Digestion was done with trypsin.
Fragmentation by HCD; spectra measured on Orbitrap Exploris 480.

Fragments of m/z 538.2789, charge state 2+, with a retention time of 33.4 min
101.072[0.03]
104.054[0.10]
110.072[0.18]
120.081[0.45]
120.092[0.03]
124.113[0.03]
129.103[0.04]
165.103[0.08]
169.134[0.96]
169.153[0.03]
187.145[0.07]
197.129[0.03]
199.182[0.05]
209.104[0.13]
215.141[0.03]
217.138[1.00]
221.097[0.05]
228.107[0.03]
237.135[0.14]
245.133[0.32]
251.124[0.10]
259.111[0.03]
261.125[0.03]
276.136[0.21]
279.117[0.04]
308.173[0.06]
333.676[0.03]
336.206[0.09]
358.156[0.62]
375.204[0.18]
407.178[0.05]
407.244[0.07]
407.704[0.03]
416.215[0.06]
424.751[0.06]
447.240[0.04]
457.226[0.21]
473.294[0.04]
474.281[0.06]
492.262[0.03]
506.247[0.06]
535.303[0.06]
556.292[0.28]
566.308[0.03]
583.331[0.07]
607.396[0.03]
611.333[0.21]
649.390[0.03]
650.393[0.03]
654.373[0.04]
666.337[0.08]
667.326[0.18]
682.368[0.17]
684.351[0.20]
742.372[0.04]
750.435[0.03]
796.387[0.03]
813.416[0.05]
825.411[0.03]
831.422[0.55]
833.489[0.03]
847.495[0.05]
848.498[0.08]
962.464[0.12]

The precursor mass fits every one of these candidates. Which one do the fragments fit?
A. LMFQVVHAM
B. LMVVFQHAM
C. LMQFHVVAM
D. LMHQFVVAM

Option A, LMFQVVHAM.

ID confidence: almost certain, 99%
Fragment ions: 221.097 y(2) +AM, 358.156 y(3) +H, 457.226 y(4) +V, 556.292 y(5) +V, 684.351 y(6) +Q, 831.422 y(7) +F, 416.215 y(7) 2+, 962.464 y(8) +M, 245.133 b(2) +LM, 667.326 y(6)-NH3, 407.704 y(7)-NH3 2+, 217.138 a(2), 209.104 internal HA, 237.135 internal VH, 251.124 internal MF-CO, 276.136 internal FQ, 279.117 internal MF, 308.173 internal VHA, 336.206 internal VVH, 375.204 internal FQV, 407.178 internal MFQ, 407.244 internal VVHA, 506.247 internal MFQV, 101.072 imm Q, 104.054 imm M, 110.072 imm H, 120.081 imm F